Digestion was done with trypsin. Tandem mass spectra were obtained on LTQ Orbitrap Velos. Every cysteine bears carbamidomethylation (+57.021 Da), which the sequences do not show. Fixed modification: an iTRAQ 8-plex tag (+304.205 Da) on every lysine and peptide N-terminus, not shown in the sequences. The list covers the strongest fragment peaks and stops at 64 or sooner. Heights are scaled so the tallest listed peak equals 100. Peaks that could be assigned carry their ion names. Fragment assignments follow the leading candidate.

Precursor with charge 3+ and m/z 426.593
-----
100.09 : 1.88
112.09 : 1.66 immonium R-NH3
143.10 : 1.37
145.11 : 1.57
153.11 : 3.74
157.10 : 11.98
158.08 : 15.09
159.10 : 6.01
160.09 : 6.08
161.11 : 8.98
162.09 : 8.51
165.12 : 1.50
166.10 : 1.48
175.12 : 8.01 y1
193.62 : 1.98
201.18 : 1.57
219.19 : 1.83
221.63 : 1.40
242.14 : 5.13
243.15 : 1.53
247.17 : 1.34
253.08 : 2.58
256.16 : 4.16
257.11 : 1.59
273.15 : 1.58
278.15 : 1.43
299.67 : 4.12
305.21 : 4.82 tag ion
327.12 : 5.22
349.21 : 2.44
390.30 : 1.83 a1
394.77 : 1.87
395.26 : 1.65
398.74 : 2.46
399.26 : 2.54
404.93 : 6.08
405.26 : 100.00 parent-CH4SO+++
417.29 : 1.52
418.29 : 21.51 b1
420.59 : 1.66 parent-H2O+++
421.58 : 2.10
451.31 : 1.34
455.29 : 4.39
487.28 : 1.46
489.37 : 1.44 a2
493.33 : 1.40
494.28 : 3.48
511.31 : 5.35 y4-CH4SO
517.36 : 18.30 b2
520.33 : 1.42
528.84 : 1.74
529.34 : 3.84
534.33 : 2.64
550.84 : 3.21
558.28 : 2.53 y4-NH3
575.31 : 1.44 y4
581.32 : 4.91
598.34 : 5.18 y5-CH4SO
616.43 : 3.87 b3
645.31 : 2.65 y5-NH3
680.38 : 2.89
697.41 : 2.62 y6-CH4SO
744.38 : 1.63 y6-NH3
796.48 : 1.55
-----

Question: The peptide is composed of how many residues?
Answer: 8 residues in total.

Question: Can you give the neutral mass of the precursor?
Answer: 1276.757 Da, obtained as 3 × (m/z − 1.00728).

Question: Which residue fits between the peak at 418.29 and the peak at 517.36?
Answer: Gap 99.07: valine (V), residue mass 99.07.

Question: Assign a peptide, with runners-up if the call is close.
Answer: IVVSPM(ox)RR - almost certain, 99%